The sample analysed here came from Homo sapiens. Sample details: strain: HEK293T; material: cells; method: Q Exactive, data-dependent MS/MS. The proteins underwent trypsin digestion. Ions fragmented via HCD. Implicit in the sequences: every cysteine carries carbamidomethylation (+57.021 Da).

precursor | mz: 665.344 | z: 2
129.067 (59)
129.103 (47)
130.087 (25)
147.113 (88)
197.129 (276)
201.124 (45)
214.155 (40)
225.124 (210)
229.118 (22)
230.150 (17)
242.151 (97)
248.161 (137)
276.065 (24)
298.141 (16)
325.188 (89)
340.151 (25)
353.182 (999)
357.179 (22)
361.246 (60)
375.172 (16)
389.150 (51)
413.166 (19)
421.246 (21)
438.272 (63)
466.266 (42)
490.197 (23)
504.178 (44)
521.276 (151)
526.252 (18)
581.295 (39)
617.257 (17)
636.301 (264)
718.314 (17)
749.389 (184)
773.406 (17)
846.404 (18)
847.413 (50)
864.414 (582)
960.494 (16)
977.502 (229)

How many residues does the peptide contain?
It has 11 residues.

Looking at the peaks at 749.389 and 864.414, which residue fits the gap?
The separation is 115.025, consistent with aspartate (D) at residue mass 115.027.

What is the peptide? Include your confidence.
[Gln->pyro-Glu]-QLQIDIDCLTK
Certainty: 0.99

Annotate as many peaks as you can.
129.10 (y1-H2O), 130.09 (y1-NH3), 147.11 (y1), 197.13 (a2), 201.12 (internal ID-CO), 214.16 (internal LQ-CO), 225.12 (b2), 229.12 (internal ID), 230.15 (y2-H2O), 242.15 (internal LQ), 248.16 (y2), 276.07 (internal DC), 325.19 (a3), 353.18 (b3), 357.18 (internal QID), 361.25 (y3), 375.17 (internal CLT), 389.15 (internal IDC), 438.27 (a4), 466.27 (b4), 490.20 (internal DCLT), 504.18 (internal DIDC), 521.28 (y4), 581.30 (b5), 636.30 (y5), 749.39 (y6), 846.40 (y7-H2O), 864.41 (y7), 977.50 (y8)